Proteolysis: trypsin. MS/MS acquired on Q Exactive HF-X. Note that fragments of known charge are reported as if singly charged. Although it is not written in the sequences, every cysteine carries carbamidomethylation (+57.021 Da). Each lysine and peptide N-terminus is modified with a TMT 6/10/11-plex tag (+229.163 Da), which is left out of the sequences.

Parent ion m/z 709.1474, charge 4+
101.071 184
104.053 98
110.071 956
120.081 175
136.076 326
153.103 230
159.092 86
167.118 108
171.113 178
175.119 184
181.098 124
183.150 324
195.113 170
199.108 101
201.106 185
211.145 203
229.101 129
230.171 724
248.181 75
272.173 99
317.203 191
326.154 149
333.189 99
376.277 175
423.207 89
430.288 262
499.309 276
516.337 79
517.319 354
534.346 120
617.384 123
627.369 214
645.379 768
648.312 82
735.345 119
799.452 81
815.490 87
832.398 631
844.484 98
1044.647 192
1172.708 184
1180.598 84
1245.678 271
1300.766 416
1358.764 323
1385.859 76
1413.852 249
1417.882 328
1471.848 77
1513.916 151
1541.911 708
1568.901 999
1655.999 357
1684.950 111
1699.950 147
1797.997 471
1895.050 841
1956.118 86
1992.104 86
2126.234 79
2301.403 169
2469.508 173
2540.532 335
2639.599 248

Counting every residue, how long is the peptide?
It has 22 residues.

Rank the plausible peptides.
SLSQPTPPPMPILSQSEAKNPR
Estimated probability: 99%
Other contenders: nothing close

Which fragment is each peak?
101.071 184 imm Q
104.053 98 imm M
110.071 956 ?
120.081 175 ?
136.076 326 ?
153.103 230 ?
159.092 86 ?
167.118 108 ?
171.113 178 ?
175.119 184 y1
181.098 124 ?
183.150 324 ?
195.113 170 ?
199.108 101 ?
201.106 185 ?
211.145 203 ?
229.101 129 ?
230.171 724 tag ion
248.181 75 ?
272.173 99 y2
317.203 191 b1
326.154 149 internal PPM
333.189 99 ?
376.277 175 ?
423.207 89 internal PPPM
430.288 262 b2
499.309 276 b3-H2O
516.337 79 ?
517.319 354 b3
534.346 120 ?
617.384 123 a4
627.369 214 b4-H2O
645.379 768 b4
648.312 82 ?
735.345 119 ?
799.452 81 ?
815.490 87 ?
832.398 631 ?
844.484 98 ?
1044.647 192 ?
1172.708 184 ?
1180.598 84 ?
1245.678 271 y9
1300.766 416 ?
1358.764 323 y10
1385.859 76 ?
1413.852 249 ?
1417.882 328 ?
1471.848 77 y11
1513.916 151 ?
1541.911 708 ?
1568.901 999 y12
1655.999 357 ?
1684.950 111 ?
1699.950 147 y13
1797.997 471 ?
1895.050 841 ?
1956.118 86 ?
1992.104 86 ?
2126.234 79 ?
2301.403 169 ?
2469.508 173 ?
2540.532 335 ?
2639.599 248 ?